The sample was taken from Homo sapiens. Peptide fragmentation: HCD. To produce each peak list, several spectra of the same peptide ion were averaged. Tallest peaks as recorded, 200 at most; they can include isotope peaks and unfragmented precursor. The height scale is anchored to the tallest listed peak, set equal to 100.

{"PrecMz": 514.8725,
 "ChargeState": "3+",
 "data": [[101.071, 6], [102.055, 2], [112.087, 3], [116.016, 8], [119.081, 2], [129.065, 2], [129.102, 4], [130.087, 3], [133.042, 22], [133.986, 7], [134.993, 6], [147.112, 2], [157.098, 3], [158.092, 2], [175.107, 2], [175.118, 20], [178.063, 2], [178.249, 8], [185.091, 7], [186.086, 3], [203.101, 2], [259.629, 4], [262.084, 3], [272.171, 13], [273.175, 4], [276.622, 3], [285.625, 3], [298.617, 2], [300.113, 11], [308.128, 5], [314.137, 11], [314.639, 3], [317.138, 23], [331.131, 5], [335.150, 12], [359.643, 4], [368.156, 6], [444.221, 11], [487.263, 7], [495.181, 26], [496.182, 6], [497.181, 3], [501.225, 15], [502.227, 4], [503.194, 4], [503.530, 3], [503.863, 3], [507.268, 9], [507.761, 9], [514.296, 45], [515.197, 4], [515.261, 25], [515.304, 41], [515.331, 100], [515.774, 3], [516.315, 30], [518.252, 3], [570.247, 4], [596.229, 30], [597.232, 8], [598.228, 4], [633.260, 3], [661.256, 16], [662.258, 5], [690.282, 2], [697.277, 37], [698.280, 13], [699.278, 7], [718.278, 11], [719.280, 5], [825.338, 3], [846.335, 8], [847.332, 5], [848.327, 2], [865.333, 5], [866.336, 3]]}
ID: C[Carbamidomethyl]RPSC[Carbamidomethyl]GQTTC[Carbamidomethyl]C[Carbamidomethyl]R, 99%
PTMs: carbamidomethylation on C1, carbamidomethylation on C5, carbamidomethylation on C10 and carbamidomethylation on C11 | Formula: C55H95N23O21S4 | Theoretical neutral mass: 1541.5956 Da | Intensity explained: 47% | From protein: Keratin-associated protein 4-2 (KRTAP4-2, Q9BYR5) | Order not fixed by the main ion series: C1-R2, P3-S4
Ions assigned:
175.118 y1
335.150 y2
495.181 y3
596.229 y4
298.617 y4^2
697.277 y5
825.338 y6
317.138 b2
501.225 b4
661.256 b5
331.131 b5^2
718.278 b6
359.643 b6^2
846.335 b7
158.092 y1-NH3
865.333 y7-NH3
300.113 b2-NH3
133.042 a1
633.260 a5
690.282 a6
157.098 internal-PS-CO
175.107 internal-TT-CO
185.091 internal-PS
186.086 internal-GQ
203.101 internal-TT
262.084 internal-TC[Carbamidomethyl]
101.071 immonium Q
112.087 immonium R-NH3
496.182 y3 13C
497.181 y3 13C2
502.227 b4 13C
597.232 y4 13C
598.228 y4 13C2
662.258 b5 13C
698.280 y5 13C
699.278 y5 13C2
719.280 b6 13C
847.332 b7 13C
848.327 b7 13C2
866.336 y7-NH3 13C